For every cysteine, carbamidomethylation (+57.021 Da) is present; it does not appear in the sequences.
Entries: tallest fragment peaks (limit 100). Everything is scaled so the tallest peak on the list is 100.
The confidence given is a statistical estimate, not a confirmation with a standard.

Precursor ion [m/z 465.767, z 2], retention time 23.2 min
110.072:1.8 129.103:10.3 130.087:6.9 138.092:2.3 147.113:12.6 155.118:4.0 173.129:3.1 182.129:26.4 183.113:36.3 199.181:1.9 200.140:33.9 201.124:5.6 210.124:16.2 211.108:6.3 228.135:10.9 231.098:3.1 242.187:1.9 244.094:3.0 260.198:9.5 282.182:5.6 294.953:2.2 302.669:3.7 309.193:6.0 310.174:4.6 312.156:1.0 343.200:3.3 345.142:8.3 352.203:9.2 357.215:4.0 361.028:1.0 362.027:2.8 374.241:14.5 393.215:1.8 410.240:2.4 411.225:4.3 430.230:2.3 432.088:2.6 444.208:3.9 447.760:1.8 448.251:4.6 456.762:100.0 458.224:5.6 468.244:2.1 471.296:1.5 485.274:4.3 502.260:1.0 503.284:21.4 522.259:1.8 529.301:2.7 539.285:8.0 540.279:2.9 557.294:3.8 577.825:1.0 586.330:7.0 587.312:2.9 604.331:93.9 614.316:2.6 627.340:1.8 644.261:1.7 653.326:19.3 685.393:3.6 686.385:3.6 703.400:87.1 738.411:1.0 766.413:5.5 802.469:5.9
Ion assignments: 147.113 y(1) +K, 260.198 y(2) +L, 374.241 y(3) +N, 503.284 y(4) +E, 604.331 y(5) +T, 302.669 y(5)^2+, 703.400 y(6) +V, 352.203 y(6)^2+, 802.469 y(7) +V, 228.135 b(2) +QV, 557.294 b(5) +VTE, 129.103 y(1)-H2O, 130.087 y(1)-NH3, 242.187 y(2)-H2O, 357.215 y(3)-NH3, 485.274 y(4)-H2O, 685.393 y(6)-H2O, 343.200 y(6)-H2O^2+, 210.124 b(2)-H2O, 211.108 b(2)-NH3, 309.193 b(3)-H2O, 310.174 b(3)-NH3, 410.240 b(4)-H2O, 411.225 b(4)-NH3, 539.285 b(5)-H2O, 653.326 b(6)-H2O, 766.413 b(7)-H2O, 200.140 a(2), 529.301 a(5), 456.762 prec-H2O^2+, 173.129 internal VT-CO, 183.113 internal VT-H2O, 201.124 internal VT, 231.098 internal TE, 244.094 internal EN, 345.142 internal TEN, 444.208 internal VTEN, 458.224 internal TENL
Match: QVVTENLK (prob. 0.99)
Theoretical neutral mass: 929.5182 Da
Explained intensity: 86%
Bond coverage: 7 of 7
From protein: Protein Wnt-10b (WNT10B, O00744)
Neutral mass: 929.519 Da
Order not shown by the fragments: none

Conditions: Taxon: Homo sapiens. Proteolysis: trypsin. Peptide fragmentation: HCD.